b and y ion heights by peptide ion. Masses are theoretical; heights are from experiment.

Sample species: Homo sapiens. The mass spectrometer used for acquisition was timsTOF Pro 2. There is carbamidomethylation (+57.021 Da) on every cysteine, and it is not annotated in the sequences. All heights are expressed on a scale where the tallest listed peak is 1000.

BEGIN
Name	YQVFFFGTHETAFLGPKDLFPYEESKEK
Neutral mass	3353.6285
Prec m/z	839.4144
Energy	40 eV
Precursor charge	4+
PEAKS
292.129 | 687 = b2
391.198 | 353 = b3
491.282 | 480 = y4
505.245 | 740 = y8²⁺
538.266 | 180 = b4
578.780 | 420 = y9²⁺
620.325 | 453 = y5
749.368 | 387 = y6
788.367 | 547 = b13²⁺
805.409 | 593 = y13²⁺
833.920 | 967 = y14²⁺
890.462 | 473 = y15²⁺
912.431 | 480 = y7
990.472 | 586 = b8
1009.484 | 487 = y8
1114.560 | 707 = y19²⁺
1156.552 | 507 = y9
1173.583 | 347 = b20²⁺
1183.089 | 626 = y20²⁺
1233.613 | 487 = y21²⁺
1269.636 | 160 = y10
1335.658 | 620 = y23²⁺
1409.192 | 1000 = y24²⁺
END

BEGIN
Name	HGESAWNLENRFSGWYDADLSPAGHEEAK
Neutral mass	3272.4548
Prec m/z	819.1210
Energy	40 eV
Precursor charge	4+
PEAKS
218.150 | 417 = y2
324.130 | 238 = b3
347.193 | 538 = y3
419.706 | 507 = y8²⁺
448.206 | 444 = b8²⁺
463.222 | 448 = y9²⁺
476.235 | 161 = y4
482.199 | 368 = b5
512.728 | 287 = b9²⁺
519.764 | 404 = y10²⁺
612.796 | 350 = y12²⁺
613.294 | 363 = y5
647.800 | 359 = b11²⁺
668.279 | 215 = b6
670.310 | 448 = y13²⁺
670.315 | 265 = y6
721.334 | 345 = b12²⁺
741.353 | 202 = y7
764.850 | 314 = b13²⁺
782.322 | 233 = b7
793.361 | 354 = b14²⁺
838.405 | 1000 = y8
873.392 | 332 = y16²⁺
886.400 | 596 = b15²⁺
895.406 | 197 = b8
925.437 | 565 = y9
967.932 | 448 = b16²⁺
1024.448 | 220 = b9
1025.446 | 282 = b17²⁺
1038.521 | 220 = y10
1060.964 | 269 = b18²⁺
1118.478 | 309 = b19²⁺
1125.514 | 368 = y20²⁺
1138.491 | 206 = b10
1153.548 | 354 = y11
1175.020 | 193 = b20²⁺
1218.536 | 179 = b21²⁺
1224.585 | 99 = y12
1339.612 | 170 = y13
1568.705 | 215 = y28²⁺
END

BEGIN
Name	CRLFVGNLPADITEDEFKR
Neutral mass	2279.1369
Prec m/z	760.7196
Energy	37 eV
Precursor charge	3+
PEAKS
412.201 | 458 = y6²⁺
424.216 | 774 = b7²⁺
450.282 | 506 = y3
462.725 | 524 = y7²⁺
480.758 | 476 = b8²⁺
519.267 | 601 = y8²⁺
529.284 | 423 = b9²⁺
564.803 | 464 = b10²⁺
576.780 | 512 = y9²⁺
577.292 | 387 = b4
579.325 | 345 = y4
612.299 | 619 = y10²⁺
622.316 | 589 = b11²⁺
660.825 | 1000 = y11²⁺
676.360 | 643 = b5
678.858 | 548 = b12²⁺
694.352 | 339 = y5
717.367 | 363 = y12²⁺
733.381 | 345 = b6
823.394 | 708 = y6
847.424 | 649 = b7
924.442 | 470 = y7
960.508 | 738 = b8
989.472 | 423 = b17²⁺
1037.526 | 298 = y8
1128.598 | 196 = b10
1152.553 | 565 = y9
1223.590 | 333 = y10
1243.625 | 262 = b11
1320.643 | 571 = y11
1356.709 | 381 = b12
1433.727 | 280 = y12
END

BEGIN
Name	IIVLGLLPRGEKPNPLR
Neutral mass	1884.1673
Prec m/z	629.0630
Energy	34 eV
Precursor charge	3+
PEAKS
227.175 | 305 = b2
326.244 | 310 = b3
385.256 | 279 = y3
499.299 | 340 = y4
582.336 | 452 = y10²⁺
596.352 | 386 = y5
638.878 | 579 = y11²⁺
695.420 | 513 = y12²⁺
723.931 | 919 = y13²⁺
724.446 | 736 = y6
780.473 | 746 = y14²⁺
830.007 | 1000 = y15²⁺
853.489 | 234 = y7
886.549 | 502 = y16²⁺
910.510 | 355 = y8
975.671 | 96 = b9
1066.612 | 167 = y9
END

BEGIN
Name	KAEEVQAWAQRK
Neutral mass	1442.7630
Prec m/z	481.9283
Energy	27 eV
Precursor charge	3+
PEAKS
303.214 | 767 = y2
431.272 | 1000 = y3
458.225 | 600 = b4
502.310 | 789 = y4
557.293 | 933 = b5
558.301 | 844 = y9²⁺
622.823 | 922 = y10²⁺
658.341 | 922 = y11²⁺
685.352 | 411 = b6
688.389 | 600 = y5
756.389 | 444 = b7
759.426 | 956 = y6
887.485 | 433 = y7
942.468 | 233 = b8
986.553 | 578 = y8
END

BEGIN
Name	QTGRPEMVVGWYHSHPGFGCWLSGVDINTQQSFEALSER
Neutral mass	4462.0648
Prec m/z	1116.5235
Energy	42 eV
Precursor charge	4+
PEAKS
391.194 | 106 = y3
443.236 | 394 = b4
504.278 | 385 = y4
575.315 | 510 = y5
704.357 | 654 = y6
705.336 | 798 = y12²⁺
851.426 | 731 = y7
897.437 | 654 = y16²⁺
938.458 | 769 = y8
997.495 | 1000 = y18²⁺
1066.516 | 500 = y9
1241.609 | 327 = b11
END

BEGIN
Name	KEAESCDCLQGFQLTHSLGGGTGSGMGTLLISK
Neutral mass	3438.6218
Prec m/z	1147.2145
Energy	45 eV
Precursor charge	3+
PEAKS
611.247 | 861 = b10²⁺
731.466 | 367 = y7
820.314 | 316 = b7
836.938 | 975 = y18²⁺
980.345 | 304 = b8
1052.975 | 1000 = b18²⁺
1110.078 | 924 = y23²⁺
1189.031 | 759 = b22²⁺
1217.542 | 924 = b23²⁺
1278.509 | 316 = b11
1310.665 | 861 = y26²⁺
1335.694 | 127 = y15
1591.749 | 874 = y31²⁺
END

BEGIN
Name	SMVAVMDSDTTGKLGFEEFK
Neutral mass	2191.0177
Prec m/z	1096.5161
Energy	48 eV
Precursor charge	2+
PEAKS
318.148 | 297 = b3
389.185 | 306 = b4
488.254 | 1000 = b5
552.266 | 351 = y4
619.294 | 207 = b6
699.335 | 387 = y5
734.321 | 496 = b7
756.356 | 297 = y6
869.440 | 567 = y7
1155.604 | 441 = y10
1458.711 | 577 = y13
1573.738 | 351 = y14
END

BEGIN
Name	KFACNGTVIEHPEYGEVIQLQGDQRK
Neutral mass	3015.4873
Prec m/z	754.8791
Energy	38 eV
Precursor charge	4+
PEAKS
347.208 | 297 = b3
366.193 | 38 = y6²⁺
431.272 | 674 = y3
486.765 | 510 = y8²⁺
543.307 | 272 = y9²⁺
546.299 | 280 = y4
603.321 | 360 = y5
621.281 | 230 = b5
629.306 | 402 = b11²⁺
677.832 | 289 = b12²⁺
731.379 | 1000 = y6
742.354 | 481 = b13²⁺
767.405 | 490 = y13²⁺
779.350 | 268 = b7
823.885 | 318 = b14²⁺
831.926 | 418 = y14²⁺
844.464 | 778 = y7
852.396 | 389 = b15²⁺
878.419 | 226 = b8
880.452 | 494 = y15²⁺
916.917 | 414 = b16²⁺
948.982 | 402 = y16²⁺
966.451 | 745 = b17²⁺
972.522 | 226 = y8
991.503 | 142 = b9
1013.503 | 201 = y17²⁺
1022.993 | 469 = b18²⁺
1085.606 | 201 = y9
1087.023 | 331 = b19²⁺
1119.579 | 293 = y19²⁺
1120.546 | 418 = b10
1170.103 | 452 = y20²⁺
1198.614 | 331 = y21²⁺
1257.604 | 289 = b11
1335.651 | 276 = y23²⁺
END

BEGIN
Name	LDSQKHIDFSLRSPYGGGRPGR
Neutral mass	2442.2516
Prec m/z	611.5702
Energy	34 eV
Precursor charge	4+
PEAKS
229.118 | 1000 = b2
444.209 | 360 = b4
811.413 | 600 = y15²⁺
937.474 | 728 = b8
1000.532 | 520 = y18²⁺
END

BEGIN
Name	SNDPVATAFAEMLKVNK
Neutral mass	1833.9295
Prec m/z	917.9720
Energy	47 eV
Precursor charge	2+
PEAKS
261.156 | 911 = y2
317.109 | 970 = b3
360.224 | 653 = y3
414.162 | 752 = b4
488.319 | 475 = y4
513.230 | 1000 = b5
584.267 | 664 = b6
601.403 | 337 = y5
685.315 | 723 = b7
732.444 | 703 = y6
756.352 | 683 = b8
861.486 | 594 = y7
932.523 | 842 = y8
974.458 | 733 = b10
1079.592 | 891 = y9
1103.500 | 109 = b11
1150.629 | 861 = y10
1251.677 | 426 = y11
1322.714 | 584 = y12
1347.625 | 208 = b13
1518.835 | 555 = y14
1574.788 | 782 = b15
END